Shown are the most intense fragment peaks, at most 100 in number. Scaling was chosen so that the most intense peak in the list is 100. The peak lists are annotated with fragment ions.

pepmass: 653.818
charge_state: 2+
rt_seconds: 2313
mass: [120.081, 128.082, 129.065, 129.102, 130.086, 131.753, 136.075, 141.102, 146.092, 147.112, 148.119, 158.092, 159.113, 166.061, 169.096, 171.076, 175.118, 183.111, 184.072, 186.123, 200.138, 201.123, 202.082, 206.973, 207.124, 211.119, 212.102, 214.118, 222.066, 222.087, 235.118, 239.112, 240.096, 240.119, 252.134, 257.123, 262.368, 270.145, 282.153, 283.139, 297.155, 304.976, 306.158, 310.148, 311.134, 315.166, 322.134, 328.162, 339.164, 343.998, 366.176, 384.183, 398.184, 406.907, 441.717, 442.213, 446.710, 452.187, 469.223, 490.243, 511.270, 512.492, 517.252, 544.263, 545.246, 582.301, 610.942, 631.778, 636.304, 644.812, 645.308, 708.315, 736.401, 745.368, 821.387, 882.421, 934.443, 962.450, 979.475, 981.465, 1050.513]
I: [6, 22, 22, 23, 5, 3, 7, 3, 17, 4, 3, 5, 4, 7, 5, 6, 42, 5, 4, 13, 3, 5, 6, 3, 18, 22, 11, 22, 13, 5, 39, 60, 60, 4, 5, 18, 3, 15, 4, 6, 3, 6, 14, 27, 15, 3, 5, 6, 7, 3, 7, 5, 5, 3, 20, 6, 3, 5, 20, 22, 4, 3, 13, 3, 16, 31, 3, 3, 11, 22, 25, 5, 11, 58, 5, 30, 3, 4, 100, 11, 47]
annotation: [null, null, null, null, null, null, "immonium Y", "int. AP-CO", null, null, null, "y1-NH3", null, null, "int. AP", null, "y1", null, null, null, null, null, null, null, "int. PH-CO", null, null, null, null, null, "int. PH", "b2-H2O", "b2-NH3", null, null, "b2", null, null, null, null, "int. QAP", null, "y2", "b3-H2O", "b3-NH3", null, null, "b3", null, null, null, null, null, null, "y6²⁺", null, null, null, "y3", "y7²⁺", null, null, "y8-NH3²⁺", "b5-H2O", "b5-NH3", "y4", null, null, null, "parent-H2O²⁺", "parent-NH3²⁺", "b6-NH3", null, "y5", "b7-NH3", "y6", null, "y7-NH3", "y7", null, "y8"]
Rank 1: QQAPHYLYMR, near certain
Calculated mass: 1305.6288 Da | Share of listed intensity explained: 66% | Backbone bonds with an ion: 8 of 9 | Species: Mus musculus | Observed mass: 1305.621 Da

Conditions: Taxon: Mus musculus. Sample details: material: male germ cells; fraction: fraction 4. Digestion was done with trypsin. The fragmentation method was HCD, and the measurements were made on Q Exactive HF.